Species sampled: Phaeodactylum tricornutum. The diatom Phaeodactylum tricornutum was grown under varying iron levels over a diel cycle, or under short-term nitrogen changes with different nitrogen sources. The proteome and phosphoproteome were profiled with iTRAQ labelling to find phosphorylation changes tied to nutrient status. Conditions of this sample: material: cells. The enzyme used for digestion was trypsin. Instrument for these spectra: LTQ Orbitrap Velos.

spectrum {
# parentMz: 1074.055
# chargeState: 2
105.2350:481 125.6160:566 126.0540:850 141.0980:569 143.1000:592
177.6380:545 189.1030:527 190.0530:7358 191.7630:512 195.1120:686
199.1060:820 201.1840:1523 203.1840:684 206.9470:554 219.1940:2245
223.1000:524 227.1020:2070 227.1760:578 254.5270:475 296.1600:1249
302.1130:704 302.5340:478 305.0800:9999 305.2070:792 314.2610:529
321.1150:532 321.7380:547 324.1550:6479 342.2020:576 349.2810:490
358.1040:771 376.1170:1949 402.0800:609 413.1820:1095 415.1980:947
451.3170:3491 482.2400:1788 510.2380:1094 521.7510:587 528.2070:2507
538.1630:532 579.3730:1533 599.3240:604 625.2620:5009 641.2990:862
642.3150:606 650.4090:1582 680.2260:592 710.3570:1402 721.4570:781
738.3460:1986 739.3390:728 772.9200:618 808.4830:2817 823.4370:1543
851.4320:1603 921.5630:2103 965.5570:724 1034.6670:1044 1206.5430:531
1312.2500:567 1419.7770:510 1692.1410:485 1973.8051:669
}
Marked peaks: 451.3170 y1+ +K[iTRAQ8plex]; 579.3730 y2+ +Q; 650.4090 y3+ +A; 721.4570 y4+ +A; 808.4830 y5+ +S; 921.5630 y6+ +L; 190.0530 b1+ +[Acetyl]-M[Oxidation]; 305.0800 b2+ +D; 376.1170 b3+ +A; 358.1040 b3-H2O+; 324.1550 PPE internal; 342.2020 DLL internal; 413.1820 PEW internal; 415.1980 WDL internal; 510.2380 PPEW internal; 528.2070 PEWD internal; 625.2620 PPEWD internal; 738.3460 PPEWDL internal
Best candidate: [Acetyl]-M[Oxidation]DAPPEWDLLLSAAQK[iTRAQ8plex]
Posterior probability: 0.99
Mods: acetylation on the N-terminus, oxidation on M1 and an iTRAQ 8-plex tag on K16
Intensity explained: 59%
Cleavages seen: 9 of 15
Organism: Phaeodactylum tricornutum
Stretches of unproven order: P4-L10